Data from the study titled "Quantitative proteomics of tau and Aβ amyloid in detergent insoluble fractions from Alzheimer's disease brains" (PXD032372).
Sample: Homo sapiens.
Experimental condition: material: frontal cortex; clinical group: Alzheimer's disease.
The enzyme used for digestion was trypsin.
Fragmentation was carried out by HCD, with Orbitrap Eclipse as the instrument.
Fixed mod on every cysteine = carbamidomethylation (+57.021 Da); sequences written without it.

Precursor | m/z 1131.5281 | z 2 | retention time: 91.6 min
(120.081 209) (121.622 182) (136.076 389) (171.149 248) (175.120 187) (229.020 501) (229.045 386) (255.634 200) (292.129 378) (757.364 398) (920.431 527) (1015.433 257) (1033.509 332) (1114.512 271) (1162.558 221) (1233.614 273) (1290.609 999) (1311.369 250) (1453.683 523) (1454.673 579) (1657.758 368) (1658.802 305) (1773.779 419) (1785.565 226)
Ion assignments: 120.081: imm. F, 136.076: imm. Y, 171.149: a2, 175.120: y1, 292.129: internal YQ, 757.364: y7, 920.431: y8, 1033.509: y9, 1162.558: y10, 1233.614: y11, 1290.609: y12, 1453.683: y13, 1657.758: y15
Peptide: VVYQDGFYGAEIYGGYAAYR
Assignment confidence: 90%
Chemical formula: C107H144N24O31; Error: -0.6 ppm; Intensity explained: 59%; Bond coverage: 9 of 19; Organism: Homo sapiens; Measured neutral mass: 2261.042 Da